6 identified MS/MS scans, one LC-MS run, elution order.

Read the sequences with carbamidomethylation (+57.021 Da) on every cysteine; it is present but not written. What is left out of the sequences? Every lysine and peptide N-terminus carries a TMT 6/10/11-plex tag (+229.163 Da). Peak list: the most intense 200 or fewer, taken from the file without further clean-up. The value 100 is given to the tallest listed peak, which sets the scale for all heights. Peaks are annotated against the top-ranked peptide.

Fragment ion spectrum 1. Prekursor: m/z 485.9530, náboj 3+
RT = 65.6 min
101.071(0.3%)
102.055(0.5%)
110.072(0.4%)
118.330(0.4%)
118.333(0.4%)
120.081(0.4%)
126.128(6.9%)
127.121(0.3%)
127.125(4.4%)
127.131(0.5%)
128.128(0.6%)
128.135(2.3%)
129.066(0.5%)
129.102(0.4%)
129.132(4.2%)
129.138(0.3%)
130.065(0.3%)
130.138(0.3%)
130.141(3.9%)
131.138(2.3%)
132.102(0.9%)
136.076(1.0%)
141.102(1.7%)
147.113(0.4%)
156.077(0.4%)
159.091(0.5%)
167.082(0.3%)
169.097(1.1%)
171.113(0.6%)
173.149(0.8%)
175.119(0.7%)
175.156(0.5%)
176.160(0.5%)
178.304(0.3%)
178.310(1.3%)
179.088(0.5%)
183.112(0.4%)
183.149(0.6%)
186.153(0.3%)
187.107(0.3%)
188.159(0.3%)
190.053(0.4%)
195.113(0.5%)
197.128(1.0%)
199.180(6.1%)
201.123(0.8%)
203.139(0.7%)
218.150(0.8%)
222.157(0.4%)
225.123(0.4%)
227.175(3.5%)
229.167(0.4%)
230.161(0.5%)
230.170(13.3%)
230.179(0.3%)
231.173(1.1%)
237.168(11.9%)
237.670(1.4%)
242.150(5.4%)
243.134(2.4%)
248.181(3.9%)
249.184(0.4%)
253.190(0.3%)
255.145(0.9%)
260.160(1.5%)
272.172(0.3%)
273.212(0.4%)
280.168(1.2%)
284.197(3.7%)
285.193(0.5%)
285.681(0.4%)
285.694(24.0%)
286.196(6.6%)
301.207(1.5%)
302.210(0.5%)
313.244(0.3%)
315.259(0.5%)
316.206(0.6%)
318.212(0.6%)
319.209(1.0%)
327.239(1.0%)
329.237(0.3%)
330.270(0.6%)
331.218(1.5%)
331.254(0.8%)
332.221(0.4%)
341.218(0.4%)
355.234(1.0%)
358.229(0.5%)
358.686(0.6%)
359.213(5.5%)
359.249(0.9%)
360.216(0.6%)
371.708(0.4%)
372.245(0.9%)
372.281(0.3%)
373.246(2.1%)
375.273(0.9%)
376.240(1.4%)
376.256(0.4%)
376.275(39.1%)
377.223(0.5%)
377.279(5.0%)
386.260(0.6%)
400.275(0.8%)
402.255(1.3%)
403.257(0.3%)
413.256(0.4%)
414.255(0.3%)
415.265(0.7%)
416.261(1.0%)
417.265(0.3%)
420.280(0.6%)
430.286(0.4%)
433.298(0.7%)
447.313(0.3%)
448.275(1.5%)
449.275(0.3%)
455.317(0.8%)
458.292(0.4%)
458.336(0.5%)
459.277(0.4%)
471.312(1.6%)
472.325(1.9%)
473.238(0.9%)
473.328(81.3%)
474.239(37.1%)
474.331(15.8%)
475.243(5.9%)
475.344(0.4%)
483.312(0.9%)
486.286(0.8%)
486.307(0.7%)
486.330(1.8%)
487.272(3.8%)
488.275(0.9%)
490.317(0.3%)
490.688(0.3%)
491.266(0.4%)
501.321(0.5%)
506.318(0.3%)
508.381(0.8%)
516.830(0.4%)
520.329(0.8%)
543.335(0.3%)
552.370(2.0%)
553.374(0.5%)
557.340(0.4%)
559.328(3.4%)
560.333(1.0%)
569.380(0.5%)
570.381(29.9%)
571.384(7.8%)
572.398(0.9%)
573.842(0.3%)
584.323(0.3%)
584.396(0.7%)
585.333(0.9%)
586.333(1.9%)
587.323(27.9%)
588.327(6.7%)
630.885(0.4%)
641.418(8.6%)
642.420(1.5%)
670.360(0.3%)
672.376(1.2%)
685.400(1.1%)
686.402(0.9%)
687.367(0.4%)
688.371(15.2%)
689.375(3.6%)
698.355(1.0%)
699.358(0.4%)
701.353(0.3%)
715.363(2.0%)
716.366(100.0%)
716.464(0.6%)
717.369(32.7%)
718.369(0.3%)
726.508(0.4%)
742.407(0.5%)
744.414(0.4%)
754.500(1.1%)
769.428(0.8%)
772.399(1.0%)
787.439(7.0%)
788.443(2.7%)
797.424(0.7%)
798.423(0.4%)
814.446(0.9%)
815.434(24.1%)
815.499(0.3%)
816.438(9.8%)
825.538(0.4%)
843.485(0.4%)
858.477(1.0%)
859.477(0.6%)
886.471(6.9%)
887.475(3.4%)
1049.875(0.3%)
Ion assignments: y1+ = 376.275, y2+ = 473.328, y2++ = 237.168, y3+ = 570.381, y3++ = 285.694, y4+ = 641.418, b1+ = 359.213, b2+ = 474.239, b3+ = 587.323, b4+ = 716.366, b5+ = 815.434, b6+ = 886.471, y1-NH3+ = 359.249, y2-H2O+ = 455.317, y3-H2O+ = 552.370, b4-H2O+ = 698.355, b5-H2O+ = 797.424, a1+ = 331.218, a3+ = 559.328, a4+ = 688.371, a5+ = 787.439, a6+ = 858.477, AP-CO internal = 141.102, AP internal = 169.097, VA internal = 171.113, PP internal = 195.113, IE-H2O internal = 225.123, IE internal = 243.134, imm. E = 102.055, whole tag = 230.170, reporter ion = 126.128, reporter ion = 127.121, reporter ion = 127.125, reporter ion = 127.131, reporter ion = 128.128, reporter ion = 128.135, reporter ion = 129.132, reporter ion = 129.138, reporter ion = 130.138, reporter ion = 130.141, reporter ion = 131.138, whole tag M+1 = 231.173, y2++ M+1 = 237.670, y3++ M+1 = 286.196, a1+ M+1 = 332.221, b1+ M+1 = 360.216, y1+ M+1 = 377.279, y2+ M+1 = 474.331, b2+ M+1 = 475.243, y3-H2O+ M+1 = 553.374, a3+ M+1 = 560.333, y3+ M+1 = 571.384, b3+ M+1 = 588.327, y4+ M+1 = 642.420, a4+ M+1 = 689.375, b4-H2O+ M+1 = 699.358, b4+ M+1 = 717.369, b4+ M+2 = 718.369, a5+ M+1 = 788.443, b5-H2O+ M+1 = 798.423, b5+ M+1 = 816.438, a6+ M+1 = 859.477, b6+ M+1 = 887.475
Candidate: EDIEVAPPK
Estimated probability: 99%
Alternatives: nothing close
Mods: only the fixed ones
Molecular formula: C60[13C]8H112N12[15N]2O20
Mass error: -1.0 ppm
Taxon: Mus musculus
Cleavage: one end was not made by the enzyme

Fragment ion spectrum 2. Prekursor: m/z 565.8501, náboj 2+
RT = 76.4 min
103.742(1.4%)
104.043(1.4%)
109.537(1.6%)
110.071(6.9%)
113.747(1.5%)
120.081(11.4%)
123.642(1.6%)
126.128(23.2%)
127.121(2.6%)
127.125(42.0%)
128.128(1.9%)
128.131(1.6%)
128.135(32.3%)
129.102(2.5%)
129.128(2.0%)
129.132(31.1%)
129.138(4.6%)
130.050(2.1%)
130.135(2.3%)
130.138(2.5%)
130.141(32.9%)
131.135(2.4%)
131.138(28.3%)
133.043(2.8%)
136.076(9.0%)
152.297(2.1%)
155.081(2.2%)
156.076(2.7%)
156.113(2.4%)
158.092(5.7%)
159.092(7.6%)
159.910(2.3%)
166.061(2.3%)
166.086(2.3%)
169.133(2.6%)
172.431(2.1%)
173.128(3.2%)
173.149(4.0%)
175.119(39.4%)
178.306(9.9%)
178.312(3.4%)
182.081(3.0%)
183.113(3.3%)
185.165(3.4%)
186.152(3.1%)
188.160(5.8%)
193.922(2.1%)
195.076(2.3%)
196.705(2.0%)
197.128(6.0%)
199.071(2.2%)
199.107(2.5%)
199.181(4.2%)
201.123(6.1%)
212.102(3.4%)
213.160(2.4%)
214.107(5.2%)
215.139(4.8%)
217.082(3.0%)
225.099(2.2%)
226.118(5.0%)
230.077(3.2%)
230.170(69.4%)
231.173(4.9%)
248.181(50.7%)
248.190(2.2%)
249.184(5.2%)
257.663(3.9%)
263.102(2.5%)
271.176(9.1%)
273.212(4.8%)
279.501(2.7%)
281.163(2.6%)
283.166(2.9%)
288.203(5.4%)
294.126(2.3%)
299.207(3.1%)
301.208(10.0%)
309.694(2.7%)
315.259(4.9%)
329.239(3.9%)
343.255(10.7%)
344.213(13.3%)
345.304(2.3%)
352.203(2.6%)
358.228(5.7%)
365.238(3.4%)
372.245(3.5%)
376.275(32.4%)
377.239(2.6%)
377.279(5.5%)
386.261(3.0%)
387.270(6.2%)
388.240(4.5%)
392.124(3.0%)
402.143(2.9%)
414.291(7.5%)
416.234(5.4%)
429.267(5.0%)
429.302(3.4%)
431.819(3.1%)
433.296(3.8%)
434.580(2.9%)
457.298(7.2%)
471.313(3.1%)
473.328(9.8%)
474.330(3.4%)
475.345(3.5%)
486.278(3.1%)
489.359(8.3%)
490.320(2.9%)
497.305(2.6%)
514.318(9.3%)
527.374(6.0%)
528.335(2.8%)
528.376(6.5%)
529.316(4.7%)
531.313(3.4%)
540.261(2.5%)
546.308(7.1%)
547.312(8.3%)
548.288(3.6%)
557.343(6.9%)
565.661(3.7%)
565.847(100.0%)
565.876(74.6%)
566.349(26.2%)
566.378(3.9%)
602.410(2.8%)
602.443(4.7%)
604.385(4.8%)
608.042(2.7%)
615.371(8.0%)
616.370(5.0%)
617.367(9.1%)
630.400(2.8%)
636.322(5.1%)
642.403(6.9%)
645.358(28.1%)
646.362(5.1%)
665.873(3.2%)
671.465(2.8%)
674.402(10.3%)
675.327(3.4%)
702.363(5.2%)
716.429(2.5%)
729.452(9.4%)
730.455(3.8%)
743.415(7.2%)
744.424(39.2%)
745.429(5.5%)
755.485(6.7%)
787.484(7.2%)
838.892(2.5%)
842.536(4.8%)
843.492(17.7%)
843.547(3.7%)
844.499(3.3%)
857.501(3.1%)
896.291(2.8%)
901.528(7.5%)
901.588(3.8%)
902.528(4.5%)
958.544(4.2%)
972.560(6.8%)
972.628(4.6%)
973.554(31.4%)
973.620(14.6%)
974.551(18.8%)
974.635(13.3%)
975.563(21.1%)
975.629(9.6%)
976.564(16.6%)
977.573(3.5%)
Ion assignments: y1+ = 175.119, y2+ = 288.203, y3+ = 387.270, y6+ = 674.402, y7+ = 787.484, b1+ = 344.213, b2+ = 457.298, b3+ = 514.318, b4+ = 645.358, b5+ = 744.424, b6+ = 843.492, y1-NH3+ = 158.092, y2-NH3+ = 271.176, a2+ = 429.302, a4+ = 617.367, a5+ = 716.429, prec++ = 565.847, whole tag = 230.170, reporter ion = 126.128, reporter ion = 127.121, reporter ion = 127.125, reporter ion = 128.128, reporter ion = 128.131, reporter ion = 128.135, reporter ion = 129.128, reporter ion = 129.132, reporter ion = 129.138, reporter ion = 130.135, reporter ion = 130.138, reporter ion = 130.141, reporter ion = 131.135, reporter ion = 131.138, whole tag M+1 = 231.173, prec++ M+1 = 566.349, b4+ M+1 = 646.362, b5+ M+1 = 745.429, b6+ M+1 = 844.499
Candidate: NIGMVVIR
Estimated probability: 99%
Alternatives: nothing close
Mods: only the fixed ones
Molecular formula: C47[13C]4H92N13[15N]O12S
Mass error: +1.1 ppm
Taxon: Mus musculus
Cleavage: one end was not made by the enzyme

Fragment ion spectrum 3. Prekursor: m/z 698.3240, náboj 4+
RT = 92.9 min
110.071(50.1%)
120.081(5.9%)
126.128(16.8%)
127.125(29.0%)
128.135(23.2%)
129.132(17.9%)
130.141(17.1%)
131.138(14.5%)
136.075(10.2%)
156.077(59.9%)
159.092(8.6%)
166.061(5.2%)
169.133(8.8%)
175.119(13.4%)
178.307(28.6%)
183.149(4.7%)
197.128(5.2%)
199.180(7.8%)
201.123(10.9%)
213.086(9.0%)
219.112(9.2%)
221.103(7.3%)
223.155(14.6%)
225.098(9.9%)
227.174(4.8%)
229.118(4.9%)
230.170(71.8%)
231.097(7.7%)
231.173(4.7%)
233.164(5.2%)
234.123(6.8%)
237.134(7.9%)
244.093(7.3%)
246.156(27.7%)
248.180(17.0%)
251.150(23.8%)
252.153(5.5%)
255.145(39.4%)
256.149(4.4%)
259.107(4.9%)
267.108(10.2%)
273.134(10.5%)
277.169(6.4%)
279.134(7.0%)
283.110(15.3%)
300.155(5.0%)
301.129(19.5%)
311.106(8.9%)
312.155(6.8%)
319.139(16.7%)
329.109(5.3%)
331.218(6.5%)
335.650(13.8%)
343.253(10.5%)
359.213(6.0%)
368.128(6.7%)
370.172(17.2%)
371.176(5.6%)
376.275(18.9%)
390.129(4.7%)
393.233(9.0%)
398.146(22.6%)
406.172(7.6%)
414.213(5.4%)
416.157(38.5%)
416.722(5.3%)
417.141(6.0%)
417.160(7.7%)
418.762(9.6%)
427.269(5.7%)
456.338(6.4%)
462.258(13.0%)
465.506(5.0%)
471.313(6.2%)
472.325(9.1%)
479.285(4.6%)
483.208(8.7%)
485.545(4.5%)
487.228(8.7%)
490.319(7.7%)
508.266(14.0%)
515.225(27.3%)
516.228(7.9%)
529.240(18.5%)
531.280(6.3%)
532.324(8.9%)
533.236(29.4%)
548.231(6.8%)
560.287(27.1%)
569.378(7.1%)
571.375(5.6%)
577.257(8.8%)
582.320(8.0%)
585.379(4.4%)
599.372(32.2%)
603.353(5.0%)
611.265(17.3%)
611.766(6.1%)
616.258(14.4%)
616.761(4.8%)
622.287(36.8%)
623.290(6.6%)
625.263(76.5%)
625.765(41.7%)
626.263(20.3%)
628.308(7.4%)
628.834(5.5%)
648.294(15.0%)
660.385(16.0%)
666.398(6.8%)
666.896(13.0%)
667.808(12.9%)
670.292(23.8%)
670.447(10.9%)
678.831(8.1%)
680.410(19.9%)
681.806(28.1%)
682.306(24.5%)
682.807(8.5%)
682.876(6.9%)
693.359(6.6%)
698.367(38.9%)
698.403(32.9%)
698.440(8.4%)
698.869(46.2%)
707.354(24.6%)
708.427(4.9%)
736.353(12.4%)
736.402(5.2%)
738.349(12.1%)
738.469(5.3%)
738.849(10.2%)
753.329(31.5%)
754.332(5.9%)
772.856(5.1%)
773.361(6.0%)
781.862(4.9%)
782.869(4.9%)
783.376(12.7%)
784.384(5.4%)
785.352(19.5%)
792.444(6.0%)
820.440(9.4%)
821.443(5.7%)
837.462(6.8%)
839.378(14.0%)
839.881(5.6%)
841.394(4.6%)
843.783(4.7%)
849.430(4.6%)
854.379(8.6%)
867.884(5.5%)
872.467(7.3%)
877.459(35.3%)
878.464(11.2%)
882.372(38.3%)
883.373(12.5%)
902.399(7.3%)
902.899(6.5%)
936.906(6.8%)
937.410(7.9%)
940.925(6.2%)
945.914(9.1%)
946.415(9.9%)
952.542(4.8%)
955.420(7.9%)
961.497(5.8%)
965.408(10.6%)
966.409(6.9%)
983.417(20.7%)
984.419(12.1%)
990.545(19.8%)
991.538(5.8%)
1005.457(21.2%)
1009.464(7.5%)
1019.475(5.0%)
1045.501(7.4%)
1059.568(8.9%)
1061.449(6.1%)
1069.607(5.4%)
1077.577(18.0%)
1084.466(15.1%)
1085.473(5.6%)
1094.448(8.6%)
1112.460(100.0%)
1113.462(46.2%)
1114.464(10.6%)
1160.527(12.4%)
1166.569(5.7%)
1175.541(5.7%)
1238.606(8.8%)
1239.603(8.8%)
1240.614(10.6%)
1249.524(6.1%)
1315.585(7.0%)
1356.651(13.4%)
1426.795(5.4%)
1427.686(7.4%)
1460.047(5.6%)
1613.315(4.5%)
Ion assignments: y1+ = 156.077, y2+ = 255.145, y3+ = 370.172, y4+ = 533.236, y5+ = 670.292, y5++ = 335.650, y6+ = 783.376, y12+ = 1315.585, y18++ = 1019.475, b1+ = 331.218, b2+ = 462.258, b3+ = 622.287, b4+ = 753.329, b5+ = 882.372, b6+ = 983.417, b7+ = 1112.460, b8+ = 1249.524, b8++ = 625.263, b9++ = 681.806, b10++ = 738.349, b11++ = 781.862, b12++ = 839.378, b13++ = 867.884, y2-H2O+ = 237.134, y4-H2O+ = 515.225, b6-H2O+ = 965.408, b7-H2O+ = 1094.448, b8-H2O++ = 616.258, b11-H2O++ = 772.856, b14-H2O++ = 902.399, b15-H2O++ = 945.914, a5+ = 854.379, a6+ = 955.420, a7+ = 1084.466, IL-CO internal = 199.180, LS internal = 201.123, ET-H2O internal = 213.086, HI-CO internal = 223.155, IL internal = 227.174, ET internal = 231.097, HI internal = 251.150, EH internal = 267.108, HY-CO internal = 273.134, HY internal = 301.129, LHY internal = 414.213, HYD internal = 416.157, LHYD internal = 529.240, imm. H = 110.071, imm. Y = 136.075, whole tag = 230.170, reporter ion = 126.128, reporter ion = 127.125, reporter ion = 128.135, reporter ion = 129.132, reporter ion = 130.141, reporter ion = 131.138, whole tag M+1 = 231.173, HI internal M+1 = 252.153, y2+ M+1 = 256.149, y3+ M+1 = 371.176, HYD internal M+1 = 417.160, y4-H2O+ M+1 = 516.228, b8-H2O++ M+1 = 616.761, b3+ M+1 = 623.290, b8++ M+1 = 625.765, b8++ M+2 = 626.263, b9++ M+1 = 682.306, b9++ M+2 = 682.807, b10++ M+1 = 738.849, b4+ M+1 = 754.332, b11-H2O++ M+1 = 773.361, y6+ M+1 = 784.384, b12++ M+1 = 839.881, b5+ M+1 = 883.373, b14-H2O++ M+1 = 902.899, b15-H2O++ M+1 = 946.415, b6-H2O+ M+1 = 966.409, b6+ M+1 = 984.419, a7+ M+1 = 1085.473, b7+ M+1 = 1113.462, b7+ M+2 = 1114.464
Candidate: TMCMETEHILSDGSSVLHYDVH
Estimated probability: 99%
Alternatives: nothing close
Mods: only the fixed ones
Molecular formula: C115[13C]4H185N30[15N]O40S3
Mass error: +0.3 ppm
Taxon: Mus musculus
Cleavage: one end was not made by the enzyme

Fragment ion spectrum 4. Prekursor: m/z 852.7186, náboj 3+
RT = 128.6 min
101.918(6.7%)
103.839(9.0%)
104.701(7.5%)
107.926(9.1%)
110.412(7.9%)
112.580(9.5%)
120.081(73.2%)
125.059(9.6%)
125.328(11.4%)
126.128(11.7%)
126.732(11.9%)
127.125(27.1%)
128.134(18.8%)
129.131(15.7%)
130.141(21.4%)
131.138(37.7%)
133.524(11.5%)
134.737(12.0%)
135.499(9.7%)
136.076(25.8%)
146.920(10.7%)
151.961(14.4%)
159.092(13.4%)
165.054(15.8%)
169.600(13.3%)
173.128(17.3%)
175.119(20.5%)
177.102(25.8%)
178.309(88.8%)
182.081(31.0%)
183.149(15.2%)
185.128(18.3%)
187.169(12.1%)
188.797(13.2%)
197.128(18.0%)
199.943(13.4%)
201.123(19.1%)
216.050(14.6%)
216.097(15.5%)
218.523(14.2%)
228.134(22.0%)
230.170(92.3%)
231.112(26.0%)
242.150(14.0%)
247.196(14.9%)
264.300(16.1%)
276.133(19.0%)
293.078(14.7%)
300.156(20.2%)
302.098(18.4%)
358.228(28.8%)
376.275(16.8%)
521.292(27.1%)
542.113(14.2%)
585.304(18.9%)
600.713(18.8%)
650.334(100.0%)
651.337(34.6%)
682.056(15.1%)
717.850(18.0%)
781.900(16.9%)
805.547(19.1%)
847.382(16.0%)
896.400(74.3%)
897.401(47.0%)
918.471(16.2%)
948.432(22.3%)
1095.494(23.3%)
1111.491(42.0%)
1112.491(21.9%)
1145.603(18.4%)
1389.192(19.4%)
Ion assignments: y1+ = 182.081, b1+ = 358.228, b2+ = 521.292, b3+ = 650.334, b5+ = 896.400, b7+ = 1111.491, y10-H2O+ = 1095.494, LAG internal = 242.150, AGF internal = 276.133, GEL internal = 300.156, ADD internal = 302.098, imm. F = 120.081, imm. Y = 136.076, whole tag = 230.170, reporter ion = 126.128, reporter ion = 127.125, reporter ion = 128.134, reporter ion = 129.131, reporter ion = 130.141, reporter ion = 131.138, b3+ M+1 = 651.337, b5+ M+1 = 897.401, b7+ M+1 = 1112.491
Candidate: QYEMDSQFQGELADDLAGFY
Estimated probability: 90%
Alternatives: nothing close
Mods: only the fixed ones
Molecular formula: C111[13C]4H163N24[15N]O39S
Mass error: -1.0 ppm
Taxon: Mus musculus
Cleavage: one end was not made by the enzyme

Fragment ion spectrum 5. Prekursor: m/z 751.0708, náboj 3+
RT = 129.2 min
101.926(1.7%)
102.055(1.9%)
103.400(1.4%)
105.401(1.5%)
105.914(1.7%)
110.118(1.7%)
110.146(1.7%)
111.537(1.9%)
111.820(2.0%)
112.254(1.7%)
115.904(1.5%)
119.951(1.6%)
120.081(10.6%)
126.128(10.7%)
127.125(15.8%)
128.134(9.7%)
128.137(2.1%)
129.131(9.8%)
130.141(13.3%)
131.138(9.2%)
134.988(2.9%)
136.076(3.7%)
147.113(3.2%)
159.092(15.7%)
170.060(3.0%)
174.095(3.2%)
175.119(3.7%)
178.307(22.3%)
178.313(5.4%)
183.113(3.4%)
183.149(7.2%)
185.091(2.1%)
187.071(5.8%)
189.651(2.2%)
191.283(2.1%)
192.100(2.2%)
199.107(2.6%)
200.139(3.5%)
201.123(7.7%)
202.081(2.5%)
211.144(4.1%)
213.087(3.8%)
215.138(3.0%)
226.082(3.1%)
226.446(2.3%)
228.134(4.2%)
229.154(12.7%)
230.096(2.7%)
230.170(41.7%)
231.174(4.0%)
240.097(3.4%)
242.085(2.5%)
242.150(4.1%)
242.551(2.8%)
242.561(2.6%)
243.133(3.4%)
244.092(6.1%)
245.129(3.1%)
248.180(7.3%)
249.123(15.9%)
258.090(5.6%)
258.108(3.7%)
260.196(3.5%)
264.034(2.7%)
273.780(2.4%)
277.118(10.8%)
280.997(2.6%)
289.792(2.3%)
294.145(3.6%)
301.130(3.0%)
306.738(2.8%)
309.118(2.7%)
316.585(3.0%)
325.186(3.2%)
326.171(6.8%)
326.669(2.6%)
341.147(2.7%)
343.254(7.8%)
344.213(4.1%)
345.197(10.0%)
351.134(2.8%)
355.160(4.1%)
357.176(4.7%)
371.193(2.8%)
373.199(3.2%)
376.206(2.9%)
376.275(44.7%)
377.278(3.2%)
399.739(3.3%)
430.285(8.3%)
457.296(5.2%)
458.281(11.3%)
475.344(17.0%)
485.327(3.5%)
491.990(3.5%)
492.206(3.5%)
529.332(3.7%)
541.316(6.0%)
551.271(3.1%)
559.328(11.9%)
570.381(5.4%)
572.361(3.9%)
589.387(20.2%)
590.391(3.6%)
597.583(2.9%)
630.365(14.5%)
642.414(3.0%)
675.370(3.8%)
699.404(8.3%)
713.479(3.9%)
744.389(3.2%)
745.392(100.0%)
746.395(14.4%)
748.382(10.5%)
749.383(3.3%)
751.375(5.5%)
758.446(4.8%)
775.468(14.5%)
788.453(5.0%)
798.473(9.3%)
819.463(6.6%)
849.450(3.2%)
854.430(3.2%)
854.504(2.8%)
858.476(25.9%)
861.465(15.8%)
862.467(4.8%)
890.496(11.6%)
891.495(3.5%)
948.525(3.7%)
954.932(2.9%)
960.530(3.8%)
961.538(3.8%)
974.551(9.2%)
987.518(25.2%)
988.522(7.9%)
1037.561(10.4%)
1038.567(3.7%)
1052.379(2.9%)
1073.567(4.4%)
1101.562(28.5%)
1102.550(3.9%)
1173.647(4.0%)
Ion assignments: y1+ = 376.275, y2+ = 475.344, y3+ = 589.387, y4+ = 775.468, y5+ = 890.496, y6+ = 1037.561, b1+ = 345.197, b2+ = 458.281, b3+ = 559.328, b4+ = 630.365, b5+ = 745.392, b6+ = 858.476, b7+ = 987.518, b8+ = 1101.562, y3-NH3+ = 572.361, y4-NH3+ = 758.446, b3-H2O+ = 541.316, a2+ = 430.285, a8+ = 1073.567, AD internal = 187.071, NI-CO internal = 200.139, IT internal = 215.138, EN-H2O internal = 226.082, NI internal = 228.134, LE internal = 243.133, EN internal = 244.092, WN internal = 301.130, LEN internal = 357.176, imm. E = 102.055, imm. F = 120.081, imm. W = 159.092, whole tag = 230.170, reporter ion = 126.128, reporter ion = 127.125, reporter ion = 128.134, reporter ion = 128.137, reporter ion = 129.131, reporter ion = 130.141, reporter ion = 131.138, whole tag M+1 = 231.174, y1+ M+1 = 377.278, y3+ M+1 = 590.391, b5+ M+1 = 746.395, y5+ M+1 = 891.495, b7+ M+1 = 988.522, y6+ M+1 = 1038.567
Candidate: DITADLENIFDWNVK
Estimated probability: 99%
Alternatives: nothing close
Mods: only the fixed ones
Molecular formula: C97[13C]8H161N21[15N]2O31
Mass error: -1.4 ppm
Taxon: Mus musculus
Cleavage: one end was not made by the enzyme

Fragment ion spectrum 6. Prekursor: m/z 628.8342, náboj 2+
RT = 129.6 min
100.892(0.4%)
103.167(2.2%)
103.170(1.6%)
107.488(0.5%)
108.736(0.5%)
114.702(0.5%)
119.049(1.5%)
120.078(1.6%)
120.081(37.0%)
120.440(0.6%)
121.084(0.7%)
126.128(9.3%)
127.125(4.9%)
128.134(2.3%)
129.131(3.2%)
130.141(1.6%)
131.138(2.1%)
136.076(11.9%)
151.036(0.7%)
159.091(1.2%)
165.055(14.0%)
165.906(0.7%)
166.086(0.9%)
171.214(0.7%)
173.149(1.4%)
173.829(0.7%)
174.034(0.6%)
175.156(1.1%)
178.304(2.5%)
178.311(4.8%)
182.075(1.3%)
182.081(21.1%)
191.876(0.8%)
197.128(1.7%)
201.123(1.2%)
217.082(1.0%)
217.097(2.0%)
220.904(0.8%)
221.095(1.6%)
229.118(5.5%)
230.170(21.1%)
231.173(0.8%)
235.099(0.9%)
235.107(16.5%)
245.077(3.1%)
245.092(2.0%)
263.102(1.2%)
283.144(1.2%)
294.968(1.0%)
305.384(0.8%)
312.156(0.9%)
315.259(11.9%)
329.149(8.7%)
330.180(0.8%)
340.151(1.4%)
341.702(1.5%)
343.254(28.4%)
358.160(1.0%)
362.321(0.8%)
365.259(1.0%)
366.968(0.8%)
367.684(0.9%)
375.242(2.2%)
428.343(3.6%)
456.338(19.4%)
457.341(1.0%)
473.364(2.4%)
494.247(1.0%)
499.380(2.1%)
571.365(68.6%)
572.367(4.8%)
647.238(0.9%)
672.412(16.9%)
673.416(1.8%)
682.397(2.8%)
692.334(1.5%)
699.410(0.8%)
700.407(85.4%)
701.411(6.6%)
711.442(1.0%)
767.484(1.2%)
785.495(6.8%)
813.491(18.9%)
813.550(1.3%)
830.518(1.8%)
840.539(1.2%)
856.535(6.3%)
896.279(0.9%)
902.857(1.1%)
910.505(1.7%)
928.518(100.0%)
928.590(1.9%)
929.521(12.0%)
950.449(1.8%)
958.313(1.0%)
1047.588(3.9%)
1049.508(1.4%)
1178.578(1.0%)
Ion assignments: y1+ = 182.081, y2+ = 329.149, b1+ = 343.254, b2+ = 456.338, b3+ = 571.365, b4+ = 700.407, b5+ = 813.491, b6+ = 928.518, b4-H2O+ = 682.397, b6-H2O+ = 910.505, a1+ = 315.259, a2+ = 428.343, a4+ = 672.412, a5+ = 785.495, LD-CO internal = 201.123, DE-CO internal = 217.082, LD internal = 229.118, DF-CO internal = 235.107, DE internal = 245.077, DF internal = 263.102, LDE-H2O internal = 340.151, LDE internal = 358.160, imm. F = 120.081, imm. Y = 136.076, whole tag = 230.170, reporter ion = 126.128, reporter ion = 127.125, reporter ion = 128.134, reporter ion = 129.131, reporter ion = 130.141, reporter ion = 131.138, imm. F M+1 = 121.084, whole tag M+1 = 231.173, b2+ M+1 = 457.341, b3+ M+1 = 572.367, a4+ M+1 = 673.416, b4+ M+1 = 701.411, b6+ M+1 = 929.521
Candidate: LLDELDFY
Estimated probability: 99%
Alternatives: nothing close
Mods: only the fixed ones
Molecular formula: C57[13C]4H90N9[15N]O18
Mass error: -0.1 ppm
Taxon: Mus musculus
Cleavage: one end was not made by the enzyme

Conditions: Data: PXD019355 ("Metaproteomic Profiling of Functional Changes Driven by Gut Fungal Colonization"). The sample material stems from Mus musculus. Gnotobiotic mice were colonized with a bacterial consortium, a fungal consortium, both, or kept germ-free to study how gut fungi change the host proteome. Jejunal tissue was analysed with TMT 6-plex labelling, with several samples mixed in each run. Jejunal tissue lysed by bead-beating, trypsin digested, TMT 6-plex labelled, C18 nanoLC 120 min gradient, Orbitrap Fusion Lumos with MS2 and MS3 (SPS) acquisition. Sample conditions: material: jejunal tissue. The enzyme used for digestion was trypsin. Mass spectrometer: Orbitrap Fusion Lumos. Fragmentation method: HCD.